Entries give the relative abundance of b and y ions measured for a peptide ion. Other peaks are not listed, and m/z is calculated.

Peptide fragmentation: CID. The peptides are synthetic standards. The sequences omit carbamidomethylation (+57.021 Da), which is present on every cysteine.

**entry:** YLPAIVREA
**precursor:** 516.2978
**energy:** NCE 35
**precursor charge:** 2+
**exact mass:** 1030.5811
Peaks
m_z 277.155, height 13.0, assignment b2
m_z 375.199, height 2.0, assignment y3
m_z 378.224, height 100.0, assignment y7++
m_z 445.245, height 1.0, assignment b4
m_z 471.774, height 3.0, assignment b8++
m_z 474.267, height 7.0, assignment y4
m_z 558.329, height 5.0, assignment b5
m_z 587.351, height 4.0, assignment y5
m_z 657.397, height 1.0, assignment b6
m_z 658.388, height 2.0, assignment y6
m_z 755.441, height 35.0, assignment y7
m_z 813.498, height 2.0, assignment b7

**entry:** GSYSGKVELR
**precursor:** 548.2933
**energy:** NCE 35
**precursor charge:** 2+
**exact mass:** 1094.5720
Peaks
m_z 175.119, height 8.0, assignment y1
m_z 288.203, height 100.0, assignment y2
m_z 290.640, height 1.0, assignment b6++
m_z 308.124, height 3.0, assignment b3
m_z 322.708, height 2.0, assignment y5++
m_z 351.219, height 4.0, assignment y6++
m_z 395.156, height 42.0, assignment b4
m_z 417.246, height 24.0, assignment y3
m_z 452.178, height 3.0, assignment b5
m_z 476.267, height 49.0, assignment y8++
m_z 516.314, height 56.0, assignment y4
m_z 519.783, height 16.0, assignment y9++
m_z 580.273, height 5.0, assignment b6
m_z 644.409, height 18.0, assignment y5
m_z 679.341, height 11.0, assignment b7
m_z 701.430, height 55.0, assignment y6
m_z 788.462, height 48.0, assignment y7
m_z 808.384, height 50.0, assignment b8
m_z 921.468, height 5.0, assignment b9
m_z 951.526, height 6.0, assignment y8

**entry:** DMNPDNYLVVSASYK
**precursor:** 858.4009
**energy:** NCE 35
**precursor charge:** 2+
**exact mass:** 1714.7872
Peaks
m_z 247.075, height 2.0, assignment b2
m_z 310.176, height 2.0, assignment y2
m_z 361.118, height 12.0, assignment b3
m_z 397.208, height 9.0, assignment y3
m_z 468.245, height 8.0, assignment y4
m_z 555.277, height 52.0, assignment y5
m_z 573.197, height 2.0, assignment b5
m_z 629.819, height 1.0, assignment y11++
m_z 654.346, height 44.0, assignment y6
m_z 678.346, height 39.0, assignment y12++
m_z 687.240, height 3.0, assignment b6
m_z 735.367, height 91.0, assignment y13++
m_z 753.414, height 27.0, assignment y7
m_z 800.887, height 3.0, assignment y14++
m_z 850.304, height 28.0, assignment b7
m_z 866.498, height 23.0, assignment y8
m_z 963.388, height 11.0, assignment b8
m_z 1029.562, height 13.0, assignment y9
m_z 1062.456, height 16.0, assignment b9
m_z 1143.604, height 10.0, assignment y10
m_z 1161.525, height 28.0, assignment b10
m_z 1248.557, height 5.0, assignment b11
m_z 1258.631, height 3.0, assignment y11
m_z 1319.594, height 3.0, assignment b12
m_z 1355.684, height 100.0, assignment y12
m_z 1406.626, height 2.0, assignment b13
m_z 1469.727, height 5.0, assignment y13
m_z 1569.689, height 1.0, assignment b14

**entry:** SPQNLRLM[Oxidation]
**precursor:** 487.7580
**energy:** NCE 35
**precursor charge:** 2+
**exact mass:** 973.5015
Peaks
m_z 166.053, height 16.1, assignment y1
m_z 185.092, height 12.9, assignment b2
m_z 279.137, height 41.9, assignment y2
m_z 313.151, height 4.8, assignment b3
m_z 348.693, height 4.8, assignment b6++
m_z 395.716, height 45.2, assignment y6++
m_z 405.235, height 8.1, assignment b7++
m_z 427.194, height 19.4, assignment b4
m_z 435.238, height 90.3, assignment y3
m_z 444.242, height 100.0, assignment y7++
m_z 540.278, height 21.0, assignment b5
m_z 548.323, height 40.3, assignment y4
m_z 662.365, height 83.9, assignment y5
m_z 696.379, height 41.9, assignment b6
m_z 790.424, height 48.4, assignment y6
m_z 809.463, height 22.6, assignment b7

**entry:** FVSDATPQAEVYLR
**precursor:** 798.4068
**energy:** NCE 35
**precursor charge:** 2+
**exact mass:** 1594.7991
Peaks
m_z 247.144, height 1.0, assignment b2
m_z 288.203, height 2.0, assignment y2
m_z 334.176, height 1.0, assignment b3
m_z 449.203, height 3.0, assignment b4
m_z 451.266, height 9.0, assignment y3
m_z 488.267, height 4.0, assignment y8++
m_z 520.240, height 5.0, assignment b5
m_z 538.790, height 1.0, assignment y9++
m_z 550.335, height 6.0, assignment y4
m_z 621.288, height 16.0, assignment b6
m_z 675.338, height 11.0, assignment y12++
m_z 679.377, height 4.0, assignment y5
m_z 750.414, height 4.0, assignment y6
m_z 878.473, height 2.0, assignment y7
m_z 917.436, height 2.0, assignment b9
m_z 975.526, height 100.0, assignment y8
m_z 1046.479, height 2.0, assignment b10
m_z 1076.573, height 25.0, assignment y9
m_z 1145.547, height 5.0, assignment b11
m_z 1147.611, height 5.0, assignment y10
m_z 1262.638, height 3.0, assignment y11
m_z 1308.611, height 2.0, assignment b12
m_z 1349.670, height 9.0, assignment y12
m_z 1421.695, height 2.0, assignment b13

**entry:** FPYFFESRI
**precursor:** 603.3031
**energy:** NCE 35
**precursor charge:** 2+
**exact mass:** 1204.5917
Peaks
m_z 245.128, height 14.0, assignment b2
m_z 288.203, height 1.0, assignment y2
m_z 375.235, height 24.0, assignment y3
m_z 408.192, height 23.0, assignment b3
m_z 481.243, height 7.0, assignment y7++
m_z 504.278, height 22.0, assignment y4
m_z 529.769, height 100.0, assignment y8++
m_z 537.756, height 34.0, assignment b8++
m_z 555.260, height 15.0, assignment b4
m_z 651.346, height 76.0, assignment y5
m_z 702.329, height 5.0, assignment b5
m_z 798.414, height 64.0, assignment y6
m_z 831.371, height 9.0, assignment b6
m_z 961.478, height 54.0, assignment y7
m_z 1058.531, height 7.0, assignment y8

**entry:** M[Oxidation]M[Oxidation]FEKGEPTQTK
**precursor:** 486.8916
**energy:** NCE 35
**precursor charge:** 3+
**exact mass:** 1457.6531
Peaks
m_z 248.160, height 3.0, assignment y2
m_z 287.663, height 49.0, assignment y5++
m_z 295.078, height 9.0, assignment b2
m_z 376.219, height 2.0, assignment y3
m_z 378.656, height 4.0, assignment b6++
m_z 442.146, height 4.0, assignment b3
m_z 443.178, height 37.0, assignment b7++
m_z 444.743, height 72.0, assignment y8++
m_z 477.267, height 6.0, assignment y4
m_z 491.704, height 3.0, assignment b8++
m_z 509.264, height 6.0, assignment y9++
m_z 571.189, height 9.0, assignment b4
m_z 574.320, height 100.0, assignment y5
m_z 582.798, height 73.0, assignment y10++
m_z 606.257, height 1.0, assignment b10++
m_z 656.781, height 9.0, assignment b11++
m_z 699.284, height 3.0, assignment b5
m_z 703.362, height 2.0, assignment y6
m_z 756.305, height 2.0, assignment b6
m_z 760.384, height 7.0, assignment y7
m_z 885.348, height 8.0, assignment b7

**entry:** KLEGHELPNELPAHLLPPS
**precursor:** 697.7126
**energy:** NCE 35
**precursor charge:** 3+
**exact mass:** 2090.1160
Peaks
m_z 300.155, height 16.0, assignment y3
m_z 630.833, height 7.0, assignment b11++
m_z 642.851, height 2.0, assignment y12++
m_z 663.382, height 5.0, assignment y6
m_z 679.359, height 3.0, assignment b12++
m_z 831.472, height 3.0, assignment y8
m_z 832.444, height 1.0, assignment y15++
m_z 839.949, height 1.0, assignment b15++
m_z 896.491, height 100.0, assignment b16++
m_z 945.018, height 6.0, assignment b17++
m_z 982.018, height 1.0, assignment y18++

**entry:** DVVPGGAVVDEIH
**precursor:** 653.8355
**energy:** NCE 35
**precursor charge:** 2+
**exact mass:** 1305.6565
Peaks
m_z 215.103, height 7.0, assignment b2
m_z 269.161, height 15.0, assignment y2
m_z 314.171, height 16.0, assignment b3
m_z 398.203, height 2.0, assignment y3
m_z 468.245, height 2.0, assignment b5
m_z 497.254, height 100.0, assignment y10++
m_z 513.230, height 4.0, assignment y4
m_z 525.267, height 2.0, assignment b6
m_z 546.788, height 38.0, assignment y11++
m_z 596.304, height 5.0, assignment b7
m_z 612.299, height 7.0, assignment y5
m_z 695.372, height 3.0, assignment b8
m_z 711.367, height 5.0, assignment y6
m_z 782.404, height 2.0, assignment y7
m_z 794.441, height 2.0, assignment b9
m_z 839.426, height 3.0, assignment y8
m_z 896.447, height 4.0, assignment y9
m_z 993.500, height 99.0, assignment y10
m_z 1092.568, height 1.0, assignment y11
m_z 1151.594, height 3.0, assignment b12

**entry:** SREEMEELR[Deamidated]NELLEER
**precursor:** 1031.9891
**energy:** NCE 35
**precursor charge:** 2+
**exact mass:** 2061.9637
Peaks
m_z 304.162, height 26.0, assignment y2
m_z 433.204, height 8.0, assignment y3
m_z 502.226, height 15.0, assignment b4
m_z 546.288, height 2.0, assignment y4
m_z 633.266, height 3.0, assignment b5
m_z 659.372, height 37.0, assignment y5
m_z 762.309, height 55.0, assignment b6
m_z 781.380, height 2.0, assignment y12++
m_z 788.415, height 41.0, assignment y6
m_z 845.901, height 2.0, assignment y13++
m_z 891.351, height 24.0, assignment b7
m_z 902.458, height 100.0, assignment y7
m_z 988.473, height 24.0, assignment y15++
m_z 1004.435, height 21.0, assignment b8
m_z 1161.521, height 5.0, assignment b9
m_z 1172.627, height 15.0, assignment y9
m_z 1301.670, height 12.0, assignment y10
m_z 1404.606, height 4.0, assignment b11
m_z 1430.712, height 5.0, assignment y11
m_z 1561.753, height 3.0, assignment y12
m_z 1630.774, height 5.0, assignment b13
m_z 1759.817, height 16.0, assignment b14
m_z 1888.859, height 8.0, assignment b15

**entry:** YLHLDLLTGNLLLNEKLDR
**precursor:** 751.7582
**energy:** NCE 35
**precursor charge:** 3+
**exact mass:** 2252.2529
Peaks
m_z 403.230, height 2.0, assignment y3
m_z 414.214, height 9.0, assignment b3
m_z 444.251, height 2.0, assignment y7++
m_z 500.793, height 2.0, assignment y8++
m_z 527.298, height 3.0, assignment b4
m_z 531.325, height 3.0, assignment y4
m_z 557.335, height 1.0, assignment y9++
m_z 570.806, height 1.0, assignment b10++
m_z 614.356, height 1.0, assignment y10++
m_z 627.348, height 3.0, assignment b11++
m_z 642.325, height 6.0, assignment b5
m_z 660.367, height 100.0, assignment y5
m_z 683.890, height 2.0, assignment b12++
m_z 693.391, height 9.0, assignment y12++
m_z 740.432, height 3.0, assignment b13++
m_z 774.410, height 7.0, assignment y6
m_z 806.475, height 9.0, assignment y14++
m_z 863.989, height 30.0, assignment y15++
m_z 868.493, height 4.0, assignment b7
m_z 887.495, height 8.0, assignment y7
m_z 920.531, height 30.0, assignment y16++
m_z 969.540, height 2.0, assignment b8
m_z 982.564, height 1.0, assignment b17++
m_z 989.060, height 15.0, assignment y17++
m_z 1000.579, height 6.0, assignment y8
m_z 1040.078, height 5.0, assignment b18++
m_z 1113.663, height 1.0, assignment y9
m_z 1140.605, height 2.0, assignment b10
m_z 1253.689, height 2.0, assignment b11

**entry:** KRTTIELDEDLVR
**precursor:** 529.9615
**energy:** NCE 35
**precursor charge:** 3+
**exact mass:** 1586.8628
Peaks
m_z 175.119, height 14.0, assignment y1
m_z 274.187, height 16.0, assignment y2
m_z 285.203, height 4.0, assignment b2
m_z 300.695, height 5.0, assignment b5++
m_z 316.174, height 1.0, assignment y5++
m_z 365.216, height 23.0, assignment b6++
m_z 373.688, height 5.0, assignment y6++
m_z 386.251, height 2.0, assignment b3
m_z 387.271, height 33.0, assignment y3
m_z 421.758, height 56.0, assignment b7++
m_z 430.230, height 19.0, assignment y7++
m_z 479.272, height 56.0, assignment b8++
m_z 487.299, height 6.0, assignment b4
m_z 494.751, height 5.0, assignment y8++
m_z 502.298, height 66.0, assignment y4
m_z 543.793, height 13.0, assignment b9++
m_z 551.293, height 2.0, assignment y9++
m_z 600.383, height 25.0, assignment b5
m_z 601.307, height 36.0, assignment b10++
m_z 631.341, height 77.0, assignment y5
m_z 652.341, height 1.0, assignment y11++
m_z 657.849, height 9.0, assignment b11++
m_z 707.383, height 19.0, assignment b12++
m_z 729.425, height 44.0, assignment b6
m_z 730.391, height 20.0, assignment y12++
m_z 746.368, height 100.0, assignment y6
m_z 842.509, height 10.0, assignment b7
m_z 859.452, height 35.0, assignment y7
m_z 957.536, height 5.0, assignment b8
m_z 988.495, height 8.0, assignment y8

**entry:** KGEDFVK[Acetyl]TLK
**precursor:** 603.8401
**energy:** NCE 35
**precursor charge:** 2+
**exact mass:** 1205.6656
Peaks
m_z 186.124, height 1.0, assignment b2
m_z 260.197, height 5.0, assignment y2
m_z 315.166, height 4.0, assignment b3
m_z 361.245, height 12.0, assignment y3
m_z 423.721, height 3.0, assignment b7++
m_z 430.193, height 23.0, assignment b4
m_z 474.245, height 5.0, assignment b8++
m_z 531.350, height 18.0, assignment y4
m_z 577.262, height 7.0, assignment b5
m_z 630.419, height 14.0, assignment y5
m_z 676.330, height 11.0, assignment b6
m_z 777.487, height 54.0, assignment y6
m_z 846.436, height 16.0, assignment b7
m_z 892.514, height 19.0, assignment y7
m_z 947.483, height 19.0, assignment b8
m_z 1021.556, height 15.0, assignment y8
m_z 1060.567, height 35.0, assignment b9
m_z 1078.578, height 100.0, assignment y9